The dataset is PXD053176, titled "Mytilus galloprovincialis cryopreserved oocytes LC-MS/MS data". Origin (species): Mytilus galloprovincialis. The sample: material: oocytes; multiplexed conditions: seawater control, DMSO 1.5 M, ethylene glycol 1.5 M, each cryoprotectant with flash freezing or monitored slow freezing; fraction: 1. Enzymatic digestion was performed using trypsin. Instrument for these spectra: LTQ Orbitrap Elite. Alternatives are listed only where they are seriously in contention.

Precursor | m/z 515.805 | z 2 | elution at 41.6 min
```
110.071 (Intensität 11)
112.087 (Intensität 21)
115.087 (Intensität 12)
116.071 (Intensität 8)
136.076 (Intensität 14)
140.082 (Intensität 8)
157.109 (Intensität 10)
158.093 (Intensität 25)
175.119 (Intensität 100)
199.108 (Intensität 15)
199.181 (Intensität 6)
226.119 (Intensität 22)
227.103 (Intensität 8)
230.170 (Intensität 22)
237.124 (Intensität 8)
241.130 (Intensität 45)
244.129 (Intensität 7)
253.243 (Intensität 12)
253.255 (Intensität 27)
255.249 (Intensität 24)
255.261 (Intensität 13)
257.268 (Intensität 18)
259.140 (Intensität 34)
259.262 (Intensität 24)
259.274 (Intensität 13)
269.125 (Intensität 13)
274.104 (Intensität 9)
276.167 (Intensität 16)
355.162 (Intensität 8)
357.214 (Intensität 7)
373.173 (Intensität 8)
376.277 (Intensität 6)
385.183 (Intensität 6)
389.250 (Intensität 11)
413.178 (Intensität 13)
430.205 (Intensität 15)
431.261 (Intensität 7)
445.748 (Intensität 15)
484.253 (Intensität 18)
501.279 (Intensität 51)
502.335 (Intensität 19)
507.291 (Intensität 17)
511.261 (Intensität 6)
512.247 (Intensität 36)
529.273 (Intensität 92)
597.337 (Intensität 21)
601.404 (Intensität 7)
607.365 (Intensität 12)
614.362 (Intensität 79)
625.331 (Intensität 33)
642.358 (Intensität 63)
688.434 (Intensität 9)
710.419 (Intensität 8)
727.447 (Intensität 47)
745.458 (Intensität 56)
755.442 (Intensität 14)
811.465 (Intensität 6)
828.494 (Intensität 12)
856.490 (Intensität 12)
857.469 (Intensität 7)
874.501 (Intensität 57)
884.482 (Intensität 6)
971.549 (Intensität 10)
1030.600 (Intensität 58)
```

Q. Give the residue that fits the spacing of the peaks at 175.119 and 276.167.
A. Difference 101.048, in line with threonine (T) (residue mass 101.048).

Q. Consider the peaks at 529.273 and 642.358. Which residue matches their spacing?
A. Gap of 113.085 observed, consistent with residue mass 113.084 for leucine or isoleucine (L/I).

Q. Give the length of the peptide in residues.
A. Peptide length = 9 residues.

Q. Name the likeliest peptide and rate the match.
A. REGSVIITR - 0.99

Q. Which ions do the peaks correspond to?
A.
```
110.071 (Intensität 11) ?
112.087 (Intensität 21) immonium R-NH3
115.087 (Intensität 12) ?
116.071 (Intensität 8) ?
136.076 (Intensität 14) ?
140.082 (Intensität 8) ?
157.109 (Intensität 10) y1-H2O
158.093 (Intensität 25) y1-NH3
175.119 (Intensität 100) y1
199.108 (Intensität 15) ?
199.181 (Intensität 6) ?
226.119 (Intensität 22) internal GSV-H2O
227.103 (Intensität 8) ?
230.170 (Intensität 22) ?
237.124 (Intensität 8) ?
241.130 (Intensität 45) ?
244.129 (Intensität 7) internal GSV
253.243 (Intensität 12) ?
253.255 (Intensität 27) ?
255.249 (Intensität 24) ?
255.261 (Intensität 13) ?
257.268 (Intensität 18) ?
259.140 (Intensität 34) y2-NH3
259.262 (Intensität 24) ?
259.274 (Intensität 13) ?
269.125 (Intensität 13) b2-NH3
274.104 (Intensität 9) internal EGS
276.167 (Intensität 16) y2
355.162 (Intensität 8) ?
357.214 (Intensität 7) internal GSVI
373.173 (Intensität 8) internal EGSV
376.277 (Intensität 6) ?
385.183 (Intensität 6) ?
389.250 (Intensität 11) y3
413.178 (Intensität 13) b4-NH3
430.205 (Intensität 15) b4
431.261 (Intensität 7) ?
445.748 (Intensität 15) ?
484.253 (Intensität 18) ?
501.279 (Intensität 51) a5
502.335 (Intensität 19) y4
507.291 (Intensität 17) p-NH3^2
511.261 (Intensität 6) b5-H2O
512.247 (Intensität 36) b5-NH3
529.273 (Intensität 92) b5
597.337 (Intensität 21) ?
601.404 (Intensität 7) y5
607.365 (Intensität 12) ?
614.362 (Intensität 79) a6
625.331 (Intensität 33) b6-NH3
642.358 (Intensität 63) b6
688.434 (Intensität 9) y6
710.419 (Intensität 8) ?
727.447 (Intensität 47) y7-H2O
745.458 (Intensität 56) y7
755.442 (Intensität 14) b7
811.465 (Intensität 6) ?
828.494 (Intensität 12) a8
856.490 (Intensität 12) b8
857.469 (Intensität 7) y8-NH3
874.501 (Intensität 57) y8
884.482 (Intensität 6) ?
971.549 (Intensität 10) ?
1030.600 (Intensität 58) p
```